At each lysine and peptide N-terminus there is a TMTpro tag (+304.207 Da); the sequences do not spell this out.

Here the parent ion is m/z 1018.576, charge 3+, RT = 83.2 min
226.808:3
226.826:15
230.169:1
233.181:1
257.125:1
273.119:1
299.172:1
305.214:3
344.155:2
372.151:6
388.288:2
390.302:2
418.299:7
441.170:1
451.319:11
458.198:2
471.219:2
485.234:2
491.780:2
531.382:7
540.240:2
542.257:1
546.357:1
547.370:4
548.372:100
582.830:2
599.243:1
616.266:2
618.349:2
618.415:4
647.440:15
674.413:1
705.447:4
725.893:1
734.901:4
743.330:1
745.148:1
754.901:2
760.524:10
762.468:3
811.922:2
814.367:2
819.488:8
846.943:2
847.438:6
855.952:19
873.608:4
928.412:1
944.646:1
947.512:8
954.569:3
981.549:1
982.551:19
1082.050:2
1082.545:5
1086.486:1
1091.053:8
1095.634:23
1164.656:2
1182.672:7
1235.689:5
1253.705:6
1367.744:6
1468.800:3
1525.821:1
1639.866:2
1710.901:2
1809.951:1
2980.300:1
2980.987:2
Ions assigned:
548.372: y2
1095.634: b8
982.551: b7
647.440: y3
451.319: y1
760.524: y4
819.488: b6
531.382: b2
1182.672: b9
418.299: b1
372.151: internal DANA
1367.744: b11
1253.705: b10
1235.689: b10-H2O
873.608: y5
618.415: b3
705.447: b4
762.468: b5
305.214: intact tag
1468.800: b12
344.155: internal ANTG
1710.901: b15
1164.656: b9-H2O
1639.866: b14
390.302: a1
257.125: internal ANA
1809.951: b16
1525.821: b13
273.119: internal SAN
944.646: y6
299.172: internal NAI
Peptide call: IISSGGYISANTGNAVDANAILVPK
Confidence: 0.99
Modified residues: only the fixed ones
Calculated monoisotopic mass: 3052.7054 Da
Share of listed intensity explained: 69%
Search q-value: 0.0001
Source protein: Succinate dehydrogenase subunit B (sdhB, Q6MRP9)
Protein positions: 128-152
Taxon: Bdellovibrio bacteriovorus

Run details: The sample was prepared from Bdellovibrio bacteriovorus HD100. Recorded for this sample: strain: HD100 and K-12 MG1655; material: cell pellet; genotype: wild type; medium: Ca/HEPES buffer. Proteins were subjected to digestion with trypsin. MS/MS acquired on Orbitrap Fusion Lumos.